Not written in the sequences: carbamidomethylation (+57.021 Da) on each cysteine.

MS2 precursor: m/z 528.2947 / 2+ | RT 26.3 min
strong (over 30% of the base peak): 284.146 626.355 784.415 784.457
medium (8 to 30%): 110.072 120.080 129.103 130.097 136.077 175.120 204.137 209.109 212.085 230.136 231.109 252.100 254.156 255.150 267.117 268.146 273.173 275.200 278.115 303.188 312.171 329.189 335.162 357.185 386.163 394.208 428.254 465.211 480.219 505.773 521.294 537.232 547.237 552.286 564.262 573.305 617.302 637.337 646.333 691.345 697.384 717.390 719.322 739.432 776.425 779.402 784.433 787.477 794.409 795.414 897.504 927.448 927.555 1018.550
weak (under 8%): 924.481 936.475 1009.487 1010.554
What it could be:
* ASLSAPTVGPR: 99%
Modified residues: none | Formula: C45H78N14O15 | Precursor mass error: -2.1 ppm | Matched intensity: 24% | Bonds covered: 8 of 10 | Protein: Non-structural maintenance of chromosomes element 3 homolog (Nsmce3, Q9CPR8) | Location: 44-54 | Taxon: Mus musculus | Neutral mass: 1054.575 Da | Residues whose order the peaks leave open: A1-S2, P6-T7
Fragment matches: 626.355 y6, 784.415 b9, 784.433 y8, 697.384 y7, 329.189 y3, 312.171 y3-NH3, 897.504 y9, 175.120 y1, 428.254 y4

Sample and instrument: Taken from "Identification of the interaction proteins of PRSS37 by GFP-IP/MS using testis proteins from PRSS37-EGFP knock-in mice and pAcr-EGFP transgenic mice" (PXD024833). Organism of origin: Mus musculus. The sample: material: testis; genotype: PRSS37-EGFP knock-in heterozygous; extract: anti-GFP immunoprecipitation. Digested with trypsin. These spectra were measured on TripleTOF 5600.